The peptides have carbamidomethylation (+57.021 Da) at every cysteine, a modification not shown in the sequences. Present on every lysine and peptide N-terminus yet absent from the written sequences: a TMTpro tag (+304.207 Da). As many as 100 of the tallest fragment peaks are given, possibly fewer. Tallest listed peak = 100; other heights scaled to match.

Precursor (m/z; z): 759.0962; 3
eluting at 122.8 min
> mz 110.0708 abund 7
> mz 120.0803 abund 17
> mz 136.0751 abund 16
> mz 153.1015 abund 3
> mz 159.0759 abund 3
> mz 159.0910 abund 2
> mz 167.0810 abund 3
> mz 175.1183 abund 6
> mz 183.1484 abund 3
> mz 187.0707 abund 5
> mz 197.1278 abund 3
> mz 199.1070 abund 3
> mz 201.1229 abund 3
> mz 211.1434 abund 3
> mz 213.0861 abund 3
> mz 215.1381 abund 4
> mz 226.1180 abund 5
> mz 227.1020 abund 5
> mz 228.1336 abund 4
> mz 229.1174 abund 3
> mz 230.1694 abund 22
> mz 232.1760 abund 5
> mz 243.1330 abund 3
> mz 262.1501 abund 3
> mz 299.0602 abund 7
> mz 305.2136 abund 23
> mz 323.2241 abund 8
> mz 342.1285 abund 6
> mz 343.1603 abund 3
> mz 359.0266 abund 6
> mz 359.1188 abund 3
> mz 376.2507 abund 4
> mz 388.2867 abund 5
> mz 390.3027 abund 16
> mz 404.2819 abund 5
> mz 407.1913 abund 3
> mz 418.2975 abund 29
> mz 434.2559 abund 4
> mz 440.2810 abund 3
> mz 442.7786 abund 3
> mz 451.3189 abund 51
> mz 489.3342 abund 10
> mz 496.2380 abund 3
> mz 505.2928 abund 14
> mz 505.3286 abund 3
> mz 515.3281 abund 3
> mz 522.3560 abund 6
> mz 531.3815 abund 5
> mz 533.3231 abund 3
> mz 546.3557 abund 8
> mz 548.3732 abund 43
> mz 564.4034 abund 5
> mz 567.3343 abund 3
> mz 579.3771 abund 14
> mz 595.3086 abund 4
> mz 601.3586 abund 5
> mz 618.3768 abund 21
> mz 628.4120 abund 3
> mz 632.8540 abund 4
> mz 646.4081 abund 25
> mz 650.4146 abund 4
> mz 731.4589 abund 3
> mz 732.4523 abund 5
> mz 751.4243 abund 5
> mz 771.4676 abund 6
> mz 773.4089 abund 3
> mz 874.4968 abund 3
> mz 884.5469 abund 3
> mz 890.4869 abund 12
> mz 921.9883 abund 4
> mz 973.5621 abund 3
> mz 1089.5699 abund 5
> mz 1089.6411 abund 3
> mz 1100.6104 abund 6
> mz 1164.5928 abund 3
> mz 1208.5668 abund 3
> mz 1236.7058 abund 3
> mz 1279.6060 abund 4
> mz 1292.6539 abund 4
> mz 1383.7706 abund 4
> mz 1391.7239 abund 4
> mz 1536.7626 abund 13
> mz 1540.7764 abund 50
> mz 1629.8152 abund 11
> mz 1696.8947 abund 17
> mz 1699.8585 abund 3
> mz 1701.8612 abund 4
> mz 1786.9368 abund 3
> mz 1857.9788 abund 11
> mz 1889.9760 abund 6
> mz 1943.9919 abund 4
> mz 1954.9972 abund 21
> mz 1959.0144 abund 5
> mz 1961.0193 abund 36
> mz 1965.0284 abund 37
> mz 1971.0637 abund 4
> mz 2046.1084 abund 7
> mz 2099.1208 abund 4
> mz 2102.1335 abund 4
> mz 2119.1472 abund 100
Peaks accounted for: {"451.3189": "y1", "522.3560": "y2", "579.3771": "y3", "773.4089": "y5", "1164.5928": "y8", "1292.6539": "y9", "1391.7239": "y10", "1786.9368": "y14", "1857.9788": "y15", "418.2975": "b1", "489.3342": "b2", "546.3557": "b3", "771.4676": "b5", "884.5469": "b6", "1696.8947": "b13", "505.3286": "y2-NH3", "390.3027": "a1", "226.1180": "int AGP", "120.0803": "Imm-F", "305.2136": "intact tag"}
Suggested sequence: LAGPQLVQMFIGDGAK with a sodium ion in place of a proton (+21.982 Da) (unlocalised), probability 90%
Organism: Mus musculus
Neutral mass: 2274.267 Da

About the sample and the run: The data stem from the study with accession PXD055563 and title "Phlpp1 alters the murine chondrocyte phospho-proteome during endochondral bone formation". This one is from Mus musculus. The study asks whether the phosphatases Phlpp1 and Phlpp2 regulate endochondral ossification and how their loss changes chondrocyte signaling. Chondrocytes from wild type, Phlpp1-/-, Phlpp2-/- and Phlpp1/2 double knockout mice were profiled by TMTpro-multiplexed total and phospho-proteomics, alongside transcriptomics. Experimental condition: material: chondrocytes; extract: total protein (unenriched); fraction: 11. Digestion of the proteins employed trypsin. The spectra were recorded on Orbitrap Fusion Lumos.